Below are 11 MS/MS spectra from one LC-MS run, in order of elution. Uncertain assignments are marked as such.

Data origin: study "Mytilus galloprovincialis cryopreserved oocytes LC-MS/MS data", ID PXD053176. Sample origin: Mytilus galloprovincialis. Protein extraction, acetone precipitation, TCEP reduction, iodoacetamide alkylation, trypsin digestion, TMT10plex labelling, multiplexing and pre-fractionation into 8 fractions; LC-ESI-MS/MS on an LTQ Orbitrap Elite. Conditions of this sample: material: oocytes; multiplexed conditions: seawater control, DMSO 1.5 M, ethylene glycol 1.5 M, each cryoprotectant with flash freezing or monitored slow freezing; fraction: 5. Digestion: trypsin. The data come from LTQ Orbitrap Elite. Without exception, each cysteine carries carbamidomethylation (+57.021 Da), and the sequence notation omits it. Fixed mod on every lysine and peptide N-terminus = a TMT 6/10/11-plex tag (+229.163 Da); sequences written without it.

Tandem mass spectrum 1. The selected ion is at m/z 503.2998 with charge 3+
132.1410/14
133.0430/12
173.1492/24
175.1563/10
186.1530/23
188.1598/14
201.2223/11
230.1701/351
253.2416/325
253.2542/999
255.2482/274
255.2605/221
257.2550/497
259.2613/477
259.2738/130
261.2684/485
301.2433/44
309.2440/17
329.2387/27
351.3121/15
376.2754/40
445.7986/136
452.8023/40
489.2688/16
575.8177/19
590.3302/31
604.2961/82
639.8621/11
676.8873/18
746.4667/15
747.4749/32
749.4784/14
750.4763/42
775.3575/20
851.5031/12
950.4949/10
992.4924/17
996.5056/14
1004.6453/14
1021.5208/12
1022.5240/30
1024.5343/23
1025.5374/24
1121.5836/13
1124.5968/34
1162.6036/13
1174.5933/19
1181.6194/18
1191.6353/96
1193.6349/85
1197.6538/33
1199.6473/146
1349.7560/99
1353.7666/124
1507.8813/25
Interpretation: VCDGNKK 90%
Ions assigned:
133.0430: immonium C(cam)
230.1701: cleaved tag
301.2433: a1
329.2387: b1
376.2754: y1
452.8023: y4^2
489.2688: b2
590.3302: y6^2
604.2961: b3
775.3575: b5
1507.8813: precursor

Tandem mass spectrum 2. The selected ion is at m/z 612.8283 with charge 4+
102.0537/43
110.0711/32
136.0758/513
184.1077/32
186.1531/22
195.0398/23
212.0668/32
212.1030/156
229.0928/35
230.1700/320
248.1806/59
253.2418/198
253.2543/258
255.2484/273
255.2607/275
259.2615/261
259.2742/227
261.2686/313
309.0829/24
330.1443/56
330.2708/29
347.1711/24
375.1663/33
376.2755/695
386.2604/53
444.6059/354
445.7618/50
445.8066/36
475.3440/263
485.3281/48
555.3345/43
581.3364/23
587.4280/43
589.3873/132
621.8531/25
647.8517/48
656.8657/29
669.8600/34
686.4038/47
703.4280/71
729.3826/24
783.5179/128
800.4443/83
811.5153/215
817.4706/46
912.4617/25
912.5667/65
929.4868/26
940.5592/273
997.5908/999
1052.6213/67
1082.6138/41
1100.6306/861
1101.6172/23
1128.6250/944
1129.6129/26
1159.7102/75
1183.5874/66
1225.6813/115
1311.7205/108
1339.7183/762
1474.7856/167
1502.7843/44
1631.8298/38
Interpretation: KSHEGMPNYENNNVK 99%
Ions assigned:
102.0537: immonium E
110.0711: immonium H
136.0758: immonium Y
184.1077: int PN-CO
212.1030: int PN
229.0928: int NN
230.1700: cleaved tag
375.1663: int PNY
376.2755: y1
475.3440: y2
587.4280: b1
589.3873: y3
686.4038: y4-NH3
703.4280: y4
783.5179: a3
800.4443: y5-NH3
811.5153: b3
817.4706: y5
912.5667: a4
929.4868: y6-NH3
940.5592: b4
997.5908: b5
1100.6306: a6
1128.6250: b6
1225.6813: b7
1311.7205: a8
1339.7183: b8
1474.7856: a9
1502.7843: b9
1631.8298: b10

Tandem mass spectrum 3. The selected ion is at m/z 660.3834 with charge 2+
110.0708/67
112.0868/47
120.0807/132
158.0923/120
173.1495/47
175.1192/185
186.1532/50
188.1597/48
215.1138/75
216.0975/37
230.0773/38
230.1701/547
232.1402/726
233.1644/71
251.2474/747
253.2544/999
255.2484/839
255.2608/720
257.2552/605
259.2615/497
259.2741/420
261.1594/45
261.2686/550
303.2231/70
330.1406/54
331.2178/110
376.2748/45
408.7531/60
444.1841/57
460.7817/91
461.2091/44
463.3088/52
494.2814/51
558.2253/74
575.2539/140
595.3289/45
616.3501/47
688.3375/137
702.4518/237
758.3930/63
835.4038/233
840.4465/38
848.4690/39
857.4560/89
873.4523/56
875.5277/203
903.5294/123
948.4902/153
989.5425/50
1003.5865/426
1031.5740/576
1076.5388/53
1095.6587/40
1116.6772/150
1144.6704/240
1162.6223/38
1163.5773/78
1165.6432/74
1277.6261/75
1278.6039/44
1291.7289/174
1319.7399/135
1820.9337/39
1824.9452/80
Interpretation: TYTYVSK 90%
Ions assigned:
230.1701: cleaved tag
303.2231: a1
331.2178: b1
376.2748: y1
463.3088: y2
494.2814: b2
595.3289: b3
758.3930: b4
857.4560: b5
989.5425: y6

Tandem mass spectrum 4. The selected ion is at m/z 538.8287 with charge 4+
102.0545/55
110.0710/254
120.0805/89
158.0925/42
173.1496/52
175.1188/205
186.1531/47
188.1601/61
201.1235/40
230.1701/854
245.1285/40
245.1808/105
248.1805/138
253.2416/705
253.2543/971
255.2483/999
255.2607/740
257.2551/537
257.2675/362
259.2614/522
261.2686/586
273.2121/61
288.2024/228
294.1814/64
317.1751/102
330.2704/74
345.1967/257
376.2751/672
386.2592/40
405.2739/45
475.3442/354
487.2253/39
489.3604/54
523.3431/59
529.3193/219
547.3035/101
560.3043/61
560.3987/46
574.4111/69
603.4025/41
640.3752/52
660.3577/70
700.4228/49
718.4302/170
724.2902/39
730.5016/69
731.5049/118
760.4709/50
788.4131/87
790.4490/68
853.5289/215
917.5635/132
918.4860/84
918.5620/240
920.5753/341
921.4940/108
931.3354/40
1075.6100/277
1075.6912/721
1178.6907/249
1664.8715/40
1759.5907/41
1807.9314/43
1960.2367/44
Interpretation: EHKPIDTLGEVVK 90%
Ions assigned:
102.0545: immonium E
110.0710: immonium H
230.1701: cleaved tag
376.2751: y1
475.3442: y2
574.4111: y3
640.3752: b7^2
760.4709: y5
853.5289: b3
1178.6907: b6

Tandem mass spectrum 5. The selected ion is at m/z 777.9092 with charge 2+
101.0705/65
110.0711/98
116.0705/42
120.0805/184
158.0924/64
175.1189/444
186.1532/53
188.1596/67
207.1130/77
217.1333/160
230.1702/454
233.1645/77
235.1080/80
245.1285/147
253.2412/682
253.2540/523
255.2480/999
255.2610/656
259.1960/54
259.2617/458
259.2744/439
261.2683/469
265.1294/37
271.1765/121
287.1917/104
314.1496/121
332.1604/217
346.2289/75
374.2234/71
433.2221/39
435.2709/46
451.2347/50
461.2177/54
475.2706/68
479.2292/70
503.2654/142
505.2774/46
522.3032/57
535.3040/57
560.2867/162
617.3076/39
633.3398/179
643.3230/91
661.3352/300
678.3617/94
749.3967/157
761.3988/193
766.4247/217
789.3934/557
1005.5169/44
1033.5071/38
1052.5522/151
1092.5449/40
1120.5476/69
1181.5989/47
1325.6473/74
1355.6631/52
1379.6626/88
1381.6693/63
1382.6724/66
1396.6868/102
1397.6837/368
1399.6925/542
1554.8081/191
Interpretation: GSEGTQPFSFIR 99%
Ions assigned:
101.0705: immonium Q
120.0805: immonium F
158.0924: y1-NH3
175.1189: y1
230.1702: cleaved tag
259.1960: a1
271.1765: y2-NH3
287.1917: b1
314.1496: int PFS-H2O
332.1604: int PFS
346.2289: a2
374.2234: b2
435.2709: y3
475.2706: a3
479.2292: int PFSF
503.2654: b3
505.2774: y4-NH3
522.3032: y4
560.2867: b4
633.3398: a5
643.3230: b5-H2O
661.3352: b5
749.3967: y6-NH3
761.3988: a6
766.4247: y6
789.3934: b6
1005.5169: a8
1033.5071: b8
1052.5522: y9
1092.5449: a9
1120.5476: b9
1181.5989: y10
1554.8081: precursor

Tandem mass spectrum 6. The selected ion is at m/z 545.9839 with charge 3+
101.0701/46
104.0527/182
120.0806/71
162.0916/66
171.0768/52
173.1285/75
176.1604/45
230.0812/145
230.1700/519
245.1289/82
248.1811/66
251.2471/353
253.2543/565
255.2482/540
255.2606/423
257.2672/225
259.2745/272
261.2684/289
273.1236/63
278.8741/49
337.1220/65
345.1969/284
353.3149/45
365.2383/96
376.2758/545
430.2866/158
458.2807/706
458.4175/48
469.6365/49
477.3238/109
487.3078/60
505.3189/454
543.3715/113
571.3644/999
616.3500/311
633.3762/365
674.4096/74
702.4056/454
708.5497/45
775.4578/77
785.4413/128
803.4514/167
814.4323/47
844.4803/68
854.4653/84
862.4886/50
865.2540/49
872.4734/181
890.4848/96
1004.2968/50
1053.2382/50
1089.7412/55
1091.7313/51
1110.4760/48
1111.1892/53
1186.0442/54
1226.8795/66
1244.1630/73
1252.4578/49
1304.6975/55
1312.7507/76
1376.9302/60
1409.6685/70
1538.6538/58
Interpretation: DLLMTSIQEK 99%
Ions assigned:
101.0701: immonium Q
104.0527: immonium M
230.1700: cleaved tag
345.1969: b1
376.2758: y1
430.2866: a2
458.2807: b2
487.3078: y2-H2O
505.3189: y2
543.3715: a3
571.3644: b3
616.3500: y3-NH3
633.3762: y3
674.4096: a4
702.4056: b4
775.4578: a5
785.4413: b5-H2O
803.4514: b5
862.4886: a6
872.4734: b6-H2O
890.4848: b6

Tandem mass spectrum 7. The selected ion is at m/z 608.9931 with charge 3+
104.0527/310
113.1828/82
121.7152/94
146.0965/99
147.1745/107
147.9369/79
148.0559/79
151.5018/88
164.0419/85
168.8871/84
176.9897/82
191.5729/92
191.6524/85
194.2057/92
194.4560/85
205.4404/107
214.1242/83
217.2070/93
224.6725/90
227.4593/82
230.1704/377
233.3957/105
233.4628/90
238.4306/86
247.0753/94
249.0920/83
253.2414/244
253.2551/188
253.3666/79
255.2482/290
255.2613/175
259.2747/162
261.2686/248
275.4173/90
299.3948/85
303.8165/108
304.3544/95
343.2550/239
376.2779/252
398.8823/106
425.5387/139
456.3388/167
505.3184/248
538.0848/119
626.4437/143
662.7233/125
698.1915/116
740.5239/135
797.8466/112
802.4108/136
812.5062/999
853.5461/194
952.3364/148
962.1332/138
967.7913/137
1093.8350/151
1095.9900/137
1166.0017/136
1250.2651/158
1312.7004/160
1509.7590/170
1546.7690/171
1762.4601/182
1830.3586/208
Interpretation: LLLGADMMDMEK 98%
Ions assigned:
104.0527: immonium M
230.1704: cleaved tag
343.2550: b1
376.2779: y1
456.3388: b2
505.3184: y2
626.4437: b4
812.5062: b6

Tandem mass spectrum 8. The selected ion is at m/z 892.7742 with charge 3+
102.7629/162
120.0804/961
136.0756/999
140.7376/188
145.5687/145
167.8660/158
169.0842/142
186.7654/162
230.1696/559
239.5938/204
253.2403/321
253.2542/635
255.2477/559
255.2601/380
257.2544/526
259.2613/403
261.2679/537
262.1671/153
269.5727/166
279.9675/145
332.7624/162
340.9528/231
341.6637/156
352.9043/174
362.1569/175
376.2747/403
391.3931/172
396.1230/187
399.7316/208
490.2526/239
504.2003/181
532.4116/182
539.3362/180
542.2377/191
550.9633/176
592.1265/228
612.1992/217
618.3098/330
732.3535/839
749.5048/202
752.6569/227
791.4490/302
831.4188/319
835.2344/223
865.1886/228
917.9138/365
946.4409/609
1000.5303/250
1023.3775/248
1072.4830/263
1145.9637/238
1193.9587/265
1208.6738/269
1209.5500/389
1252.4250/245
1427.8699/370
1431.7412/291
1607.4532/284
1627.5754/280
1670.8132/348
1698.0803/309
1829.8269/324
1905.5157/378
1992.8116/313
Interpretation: EMQNVDGSFYYLANEFYK 90%
Ions assigned:
120.0804: immonium F
136.0756: immonium Y
230.1696: cleaved tag
376.2747: y1
490.2526: b2
539.3362: y2
618.3098: b3
732.3535: b4
831.4188: b5
946.4409: b6
1000.5303: y6
1072.4830: b8-H2O

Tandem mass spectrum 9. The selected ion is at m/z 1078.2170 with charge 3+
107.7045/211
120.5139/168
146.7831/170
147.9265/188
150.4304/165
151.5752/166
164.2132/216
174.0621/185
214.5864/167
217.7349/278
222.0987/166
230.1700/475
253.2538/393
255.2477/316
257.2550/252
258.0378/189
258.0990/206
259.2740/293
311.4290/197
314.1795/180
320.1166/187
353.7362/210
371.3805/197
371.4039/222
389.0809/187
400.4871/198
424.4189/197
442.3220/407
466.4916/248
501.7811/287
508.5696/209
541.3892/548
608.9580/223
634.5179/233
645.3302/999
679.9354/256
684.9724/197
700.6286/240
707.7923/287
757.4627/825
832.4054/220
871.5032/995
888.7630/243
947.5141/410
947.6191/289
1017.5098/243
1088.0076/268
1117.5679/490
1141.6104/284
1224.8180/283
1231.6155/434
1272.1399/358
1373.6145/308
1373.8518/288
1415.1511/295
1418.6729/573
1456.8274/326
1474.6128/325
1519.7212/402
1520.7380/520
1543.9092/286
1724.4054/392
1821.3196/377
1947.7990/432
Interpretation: IVVTDNMDNVNAVVTPETFIADASNPTR 90%
Ions assigned:
230.1700: cleaved tag
442.3220: b2
541.3892: b3
645.3302: y6
757.4627: b5
871.5032: b6
1117.5679: b8
1231.6155: b9
1418.6729: y13
1519.7212: y14

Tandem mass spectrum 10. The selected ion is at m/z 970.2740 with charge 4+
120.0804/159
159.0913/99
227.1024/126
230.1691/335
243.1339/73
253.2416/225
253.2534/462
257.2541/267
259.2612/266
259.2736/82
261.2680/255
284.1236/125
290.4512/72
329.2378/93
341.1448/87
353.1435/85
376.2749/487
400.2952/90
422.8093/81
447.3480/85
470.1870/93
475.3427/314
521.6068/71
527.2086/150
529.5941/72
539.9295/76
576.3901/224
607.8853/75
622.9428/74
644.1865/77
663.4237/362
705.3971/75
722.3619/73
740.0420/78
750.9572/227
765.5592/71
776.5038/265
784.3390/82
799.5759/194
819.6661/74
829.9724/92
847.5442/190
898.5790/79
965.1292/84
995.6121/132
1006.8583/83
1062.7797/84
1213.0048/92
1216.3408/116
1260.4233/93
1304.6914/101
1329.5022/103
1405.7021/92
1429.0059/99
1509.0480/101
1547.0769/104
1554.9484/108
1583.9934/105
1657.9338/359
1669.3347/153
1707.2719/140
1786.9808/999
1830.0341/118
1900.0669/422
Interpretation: VIKPNFGGAWEEIGPENELEDTFALSTVK 90%
Ions assigned:
120.0804: immonium F
159.0913: immonium W
227.1024: int PE
230.1691: cleaved tag
243.1339: int EI
284.1236: int GPE
329.2378: b1
341.1448: int PEN
376.2749: y1
400.2952: b3^2
470.1870: int PENE
475.3427: y2
576.3901: y3
607.8853: b7^2
663.4237: y4
776.5038: y5
799.5759: b3
847.5442: y6
1657.9338: b11
1786.9808: b12
1900.0669: b13

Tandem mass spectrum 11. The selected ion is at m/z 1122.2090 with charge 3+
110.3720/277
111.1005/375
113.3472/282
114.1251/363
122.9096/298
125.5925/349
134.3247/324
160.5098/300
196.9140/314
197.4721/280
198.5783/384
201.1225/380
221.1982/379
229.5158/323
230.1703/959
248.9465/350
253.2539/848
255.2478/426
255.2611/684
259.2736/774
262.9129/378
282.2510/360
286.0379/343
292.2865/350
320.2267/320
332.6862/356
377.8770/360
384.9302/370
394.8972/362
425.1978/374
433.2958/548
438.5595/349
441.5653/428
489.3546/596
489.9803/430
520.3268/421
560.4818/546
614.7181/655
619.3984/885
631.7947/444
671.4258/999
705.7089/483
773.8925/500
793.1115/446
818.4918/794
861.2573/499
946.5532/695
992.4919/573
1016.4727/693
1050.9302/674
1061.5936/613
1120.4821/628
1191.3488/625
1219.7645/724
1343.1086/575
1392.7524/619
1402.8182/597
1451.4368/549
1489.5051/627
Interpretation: GILSAFQNSM(ox)DSLDMDTEVTETDVSGK 40%; GILSAFQNSMDSLDM(ox)DTEVTETDVSGK 20%
These differ only in where the modification sits.
Ions assigned, assuming the first:
230.1703: cleaved tag
433.2958: y2
520.3268: y3
619.3984: y4
671.4258: b5
818.4918: b6
946.5532: b7